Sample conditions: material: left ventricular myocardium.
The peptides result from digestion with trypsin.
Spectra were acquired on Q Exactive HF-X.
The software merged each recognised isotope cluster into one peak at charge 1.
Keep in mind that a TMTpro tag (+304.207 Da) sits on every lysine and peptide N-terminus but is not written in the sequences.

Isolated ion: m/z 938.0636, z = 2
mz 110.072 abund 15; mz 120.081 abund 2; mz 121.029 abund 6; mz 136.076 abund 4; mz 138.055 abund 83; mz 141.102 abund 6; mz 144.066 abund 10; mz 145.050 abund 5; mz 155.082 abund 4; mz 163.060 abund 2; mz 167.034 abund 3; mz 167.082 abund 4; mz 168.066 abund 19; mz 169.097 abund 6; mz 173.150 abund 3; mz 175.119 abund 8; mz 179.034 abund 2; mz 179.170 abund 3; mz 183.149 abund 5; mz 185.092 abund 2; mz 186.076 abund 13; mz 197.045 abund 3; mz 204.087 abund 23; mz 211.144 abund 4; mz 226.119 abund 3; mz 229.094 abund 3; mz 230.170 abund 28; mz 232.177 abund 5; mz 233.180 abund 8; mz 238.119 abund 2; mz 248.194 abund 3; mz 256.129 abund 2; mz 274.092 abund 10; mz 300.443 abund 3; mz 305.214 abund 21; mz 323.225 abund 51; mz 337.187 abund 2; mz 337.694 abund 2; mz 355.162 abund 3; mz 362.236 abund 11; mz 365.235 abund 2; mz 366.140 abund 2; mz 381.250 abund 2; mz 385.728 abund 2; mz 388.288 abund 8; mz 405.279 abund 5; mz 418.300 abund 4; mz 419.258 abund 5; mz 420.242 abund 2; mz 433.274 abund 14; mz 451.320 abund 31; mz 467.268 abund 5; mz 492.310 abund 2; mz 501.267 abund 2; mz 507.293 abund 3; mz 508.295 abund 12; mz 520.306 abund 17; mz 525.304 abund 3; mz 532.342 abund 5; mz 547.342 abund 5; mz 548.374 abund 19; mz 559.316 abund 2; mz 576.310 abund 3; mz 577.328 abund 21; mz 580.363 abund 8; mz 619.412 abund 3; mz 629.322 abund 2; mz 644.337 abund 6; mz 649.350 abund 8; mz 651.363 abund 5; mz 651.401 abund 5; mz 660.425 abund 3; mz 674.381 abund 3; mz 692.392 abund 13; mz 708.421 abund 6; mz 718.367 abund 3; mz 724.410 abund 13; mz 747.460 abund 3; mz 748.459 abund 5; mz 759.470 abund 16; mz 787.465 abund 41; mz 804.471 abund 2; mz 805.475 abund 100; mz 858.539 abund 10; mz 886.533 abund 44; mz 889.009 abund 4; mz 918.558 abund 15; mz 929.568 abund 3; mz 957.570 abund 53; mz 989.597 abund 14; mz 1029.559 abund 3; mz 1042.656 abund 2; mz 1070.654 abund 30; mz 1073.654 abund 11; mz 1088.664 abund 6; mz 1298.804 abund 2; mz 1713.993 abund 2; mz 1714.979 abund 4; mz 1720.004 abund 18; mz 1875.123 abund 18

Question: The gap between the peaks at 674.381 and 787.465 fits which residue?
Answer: The observed gap, 113.084, agrees with the residue mass of leucine or isoleucine (L/I), 113.084.

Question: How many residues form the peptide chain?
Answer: Its length is 14 residues.

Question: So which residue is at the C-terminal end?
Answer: K (lysine).

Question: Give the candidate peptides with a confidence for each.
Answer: GASGPLVALPGAEK
How sure: almost certain
Close rivals: none

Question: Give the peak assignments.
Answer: 155.082 int GP | 183.149 int PL-CO | 211.144 int PL | 226.119 int PGA | 305.214 whole tag | 355.162 int PGAE | 362.236 b1 | 381.250 int PLVA | 405.279 a2 | 433.274 b2 | 451.320 y1 | 492.310 a3 | 520.306 b3 | 559.316 b4-H2O | 577.328 b4 | 580.363 y2 | 651.401 y3 | 674.381 b5 | 708.421 y4 | 759.470 a6 | 787.465 b6 | 805.475 y5 | 858.539 a7 | 886.533 b7 | 918.558 y6 | 957.570 b8 | 989.597 y7 | 1042.656 a9 | 1070.654 b9 | 1088.664 y8 | 1298.804 y10 | 1875.123 parent

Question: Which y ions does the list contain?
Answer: y1, y2, y3, y4, y5, y6, y7, y8 and y10.

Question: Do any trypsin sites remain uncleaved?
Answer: Zero missed sites.

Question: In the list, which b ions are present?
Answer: b1, b2, b3, b4, b5, b6, b7, b8 and b9.